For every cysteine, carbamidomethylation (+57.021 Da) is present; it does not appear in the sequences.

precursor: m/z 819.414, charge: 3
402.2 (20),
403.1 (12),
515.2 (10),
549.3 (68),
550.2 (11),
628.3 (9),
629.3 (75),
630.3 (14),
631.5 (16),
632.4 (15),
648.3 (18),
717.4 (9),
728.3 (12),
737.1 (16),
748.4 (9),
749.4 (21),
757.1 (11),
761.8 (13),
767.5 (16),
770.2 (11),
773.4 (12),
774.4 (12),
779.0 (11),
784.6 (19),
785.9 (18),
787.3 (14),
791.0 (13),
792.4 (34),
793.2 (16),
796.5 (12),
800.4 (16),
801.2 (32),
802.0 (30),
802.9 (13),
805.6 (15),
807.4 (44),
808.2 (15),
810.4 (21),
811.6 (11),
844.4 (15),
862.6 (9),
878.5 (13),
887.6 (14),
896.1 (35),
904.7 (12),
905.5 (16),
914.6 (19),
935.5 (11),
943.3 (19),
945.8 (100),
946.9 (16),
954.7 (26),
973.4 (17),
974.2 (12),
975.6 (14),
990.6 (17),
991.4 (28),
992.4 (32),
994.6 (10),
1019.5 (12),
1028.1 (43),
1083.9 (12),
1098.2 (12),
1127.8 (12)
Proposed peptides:
#1 IATVLMYLSDVEEGGETVFPSAK (90%)
Modifications: none
Chemical formula: C110H174N24O37S
Theoretical neutral mass: 2455.2192 Da
Explained intensity: 36%
Bonds covered: 10 of 22
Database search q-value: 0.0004
Identified fragments: [(629.3, "b6"), (549.3, "y5"), (1028.1, "b19^2+"), (896.1, "b17-18^2+"), (792.4, "b7"), (992.4, "y10"), (954.7, "b18^2+"), (749.4, "y7"), (402.2, "y4"), (914.6, "y17^2+"), (648.3, "y6"), (905.5, "b8"), (793.2, "b7 13C"), (878.5, "y8"), (935.5, "y9"), (550.2, "y5 13C")]

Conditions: Proteolysis was carried out with trypsin. Frag. method: CID. Fragments were measured at unit resolution, so match them within 0.5 m/z.